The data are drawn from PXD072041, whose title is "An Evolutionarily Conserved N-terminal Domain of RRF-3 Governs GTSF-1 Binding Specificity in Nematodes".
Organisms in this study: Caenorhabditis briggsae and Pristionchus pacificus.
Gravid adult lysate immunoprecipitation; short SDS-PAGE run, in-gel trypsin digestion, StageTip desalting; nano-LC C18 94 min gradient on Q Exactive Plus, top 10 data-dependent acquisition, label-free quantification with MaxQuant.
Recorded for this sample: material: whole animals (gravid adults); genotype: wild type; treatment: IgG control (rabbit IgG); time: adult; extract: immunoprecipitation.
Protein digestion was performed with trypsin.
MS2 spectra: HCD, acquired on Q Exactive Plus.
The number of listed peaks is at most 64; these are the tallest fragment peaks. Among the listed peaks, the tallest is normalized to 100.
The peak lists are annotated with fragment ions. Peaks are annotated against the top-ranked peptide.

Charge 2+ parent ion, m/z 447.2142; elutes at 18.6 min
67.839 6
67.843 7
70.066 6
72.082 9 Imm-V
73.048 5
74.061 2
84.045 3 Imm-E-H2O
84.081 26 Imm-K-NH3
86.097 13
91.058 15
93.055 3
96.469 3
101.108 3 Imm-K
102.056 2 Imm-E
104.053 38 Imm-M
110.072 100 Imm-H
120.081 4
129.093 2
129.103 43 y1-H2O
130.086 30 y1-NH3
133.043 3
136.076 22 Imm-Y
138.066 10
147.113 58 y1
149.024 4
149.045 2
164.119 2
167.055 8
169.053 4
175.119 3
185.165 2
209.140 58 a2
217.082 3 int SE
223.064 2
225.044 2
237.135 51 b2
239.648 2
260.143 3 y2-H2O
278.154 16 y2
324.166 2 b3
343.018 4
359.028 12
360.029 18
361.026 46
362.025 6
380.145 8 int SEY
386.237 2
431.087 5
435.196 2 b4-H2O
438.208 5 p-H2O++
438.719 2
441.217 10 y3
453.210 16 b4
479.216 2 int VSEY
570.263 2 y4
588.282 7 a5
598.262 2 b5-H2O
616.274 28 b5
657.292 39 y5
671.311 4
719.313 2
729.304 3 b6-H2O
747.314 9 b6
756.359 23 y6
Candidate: HVSEYMK
Certainty: 0.99
Other candidates: n/a
PTMs: none
Formula: C39H60N10O12S
Calculated monoisotopic mass: 892.4113 Da
Mass error: +2.9 ppm
Explained intensity: 75%
Protein: Large ribosomal subunit protein uL18 (WBGene00112017, A0A454XMG8)
Position in protein: 202-208
Neutral mass: 892.414 Da